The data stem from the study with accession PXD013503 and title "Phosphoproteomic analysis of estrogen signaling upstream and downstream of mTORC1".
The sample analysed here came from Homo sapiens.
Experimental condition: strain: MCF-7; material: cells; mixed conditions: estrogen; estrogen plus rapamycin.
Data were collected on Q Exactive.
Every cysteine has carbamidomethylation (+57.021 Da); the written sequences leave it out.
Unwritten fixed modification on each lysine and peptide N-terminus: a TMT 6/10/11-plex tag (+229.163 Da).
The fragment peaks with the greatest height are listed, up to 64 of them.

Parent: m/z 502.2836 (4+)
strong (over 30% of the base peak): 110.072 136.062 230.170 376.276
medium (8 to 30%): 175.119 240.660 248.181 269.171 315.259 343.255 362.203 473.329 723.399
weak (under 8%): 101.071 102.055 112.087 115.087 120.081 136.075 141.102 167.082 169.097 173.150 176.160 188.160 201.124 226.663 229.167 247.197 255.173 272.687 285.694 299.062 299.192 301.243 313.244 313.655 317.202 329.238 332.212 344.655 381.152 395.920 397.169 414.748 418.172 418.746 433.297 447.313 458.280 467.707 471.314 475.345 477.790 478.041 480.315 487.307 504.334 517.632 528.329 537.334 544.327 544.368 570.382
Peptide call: IHGADIIRAS[+79.9663]MRK
Confidence in the match: very strong, 99%
Bonds covered: 7 of 12; Taxon: Homo sapiens; Observed mass: 2005.105 Da
Annotation:
- Imm-H, 110.072
- Imm-R-NH3, 112.087
- intact tag, 230.170
- b(2)^2, 240.660
- b(3)^2, 269.171
- a(1), 315.259
- y(3)^2, 332.212
- b(1), 343.255
- b(5)^2, 362.203
- y(1), 376.276
- HGAD internal, 381.152
- b(6)^2, 418.746
- p-H3PO4^4, 477.790
- p-H3PO4^4 M+1, 478.041
- b(2), 480.315
- b(3), 537.334
- b(8)-H2O^2, 544.327
- b(5), 723.399